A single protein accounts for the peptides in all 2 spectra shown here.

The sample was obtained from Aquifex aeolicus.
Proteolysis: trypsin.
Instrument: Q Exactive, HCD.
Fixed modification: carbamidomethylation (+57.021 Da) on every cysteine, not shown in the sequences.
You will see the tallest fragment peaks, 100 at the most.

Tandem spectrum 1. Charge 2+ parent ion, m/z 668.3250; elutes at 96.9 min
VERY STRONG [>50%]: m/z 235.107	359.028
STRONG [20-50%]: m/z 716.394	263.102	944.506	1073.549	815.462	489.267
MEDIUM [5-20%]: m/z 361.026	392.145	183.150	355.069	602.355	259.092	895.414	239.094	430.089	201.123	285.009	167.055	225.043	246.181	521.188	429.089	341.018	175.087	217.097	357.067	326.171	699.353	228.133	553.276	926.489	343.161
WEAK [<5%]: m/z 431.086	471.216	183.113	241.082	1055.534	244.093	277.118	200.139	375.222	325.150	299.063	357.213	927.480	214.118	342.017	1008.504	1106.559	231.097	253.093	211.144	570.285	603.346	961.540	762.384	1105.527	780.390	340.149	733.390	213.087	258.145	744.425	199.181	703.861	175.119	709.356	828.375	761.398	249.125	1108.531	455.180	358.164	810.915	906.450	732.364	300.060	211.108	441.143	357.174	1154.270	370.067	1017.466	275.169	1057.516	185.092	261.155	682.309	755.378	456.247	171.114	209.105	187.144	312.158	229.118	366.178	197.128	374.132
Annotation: 246.181 is y2 +VK, 375.222 is y3 +E, 489.267 is y4 +N, 602.355 is y5 +I, 716.394 is y6 +N, 815.462 is y7 +V, 944.506 is y8 +E, 1073.549 is y9 +E, 263.102 is b2 +DF, 392.145 is b3 +E, 521.188 is b4 +E, 357.213 is y3-H2O, 926.489 is y8-H2O, 927.480 is y8-NH3, 1055.534 is y9-H2O, 374.132 is b3-H2O, 235.107 is a2, 200.139 is int. NI-CO, 201.123 is int. EV-CO, 211.108 is int. EV-H2O, 214.118 is int. VN, 228.133 is int. NI, 229.118 is int. EV, 231.097 is int. EE-CO, 241.082 is int. EE-H2O, 244.093 is int. NE, 249.125 is int. FE-CO, 259.092 is int. EE, 277.118 is int. FE, 325.150 is int. EVN-H2O, 343.161 is int. EVN, 357.174 is int. INE, 456.247 is int. EVNI
Leading candidate: DFEEVNINEVK
Confidence in the match: 0.99
Other contenders: none close

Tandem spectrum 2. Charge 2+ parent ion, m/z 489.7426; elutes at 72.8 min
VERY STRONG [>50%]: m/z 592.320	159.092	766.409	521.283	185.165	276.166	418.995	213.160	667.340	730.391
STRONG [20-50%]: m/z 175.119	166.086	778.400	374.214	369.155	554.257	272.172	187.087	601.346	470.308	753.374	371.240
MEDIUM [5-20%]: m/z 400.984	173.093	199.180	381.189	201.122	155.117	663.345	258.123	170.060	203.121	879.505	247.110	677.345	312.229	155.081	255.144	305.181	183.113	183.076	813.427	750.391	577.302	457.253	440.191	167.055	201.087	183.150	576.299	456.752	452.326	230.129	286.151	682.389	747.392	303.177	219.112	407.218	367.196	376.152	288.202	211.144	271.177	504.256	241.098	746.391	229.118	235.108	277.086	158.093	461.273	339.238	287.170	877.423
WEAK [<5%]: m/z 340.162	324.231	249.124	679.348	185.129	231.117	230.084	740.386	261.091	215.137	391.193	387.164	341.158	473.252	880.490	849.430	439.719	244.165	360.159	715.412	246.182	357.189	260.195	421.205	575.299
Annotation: 175.119 is y1 +R, 303.177 is y2 +Q, 374.214 is y3 +A, 521.283 is y4 +F, 592.320 is y5 +A, 778.400 is y6 +W, 849.430 is y7 +A, 201.087 is b2 +EA, 387.164 is b3 +W, 158.093 is y1-NH3, 286.151 is y2-NH3, 357.189 is y3-NH3, 504.256 is y4-NH3, 381.189 is y6-NH3++, 183.076 is b2-H2O, 369.155 is b3-H2O, 440.191 is b4-H2O, 173.093 is a2, 159.092 is Imm-W
Leading candidate: EAWAFAQR
Confidence in the match: 0.99
Other contenders: none close
Likely interfering peptide: VM[+15.9949]EMVVPR, charge 2, m/z 488.75; its peaks: 247.110 is b2, 272.172 is y2, 371.240 is y3, 376.152 is b3, 470.308 is y4, 601.346 is y5, 730.391 is y6, 877.423 is y7

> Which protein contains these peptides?
Hydrogenase large subunit (mbhL2, O67092).

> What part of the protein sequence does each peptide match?
EAWAFAQR (51-58), DFEEVNINEVK (310-320).

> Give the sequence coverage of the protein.
19/564 residues (3%).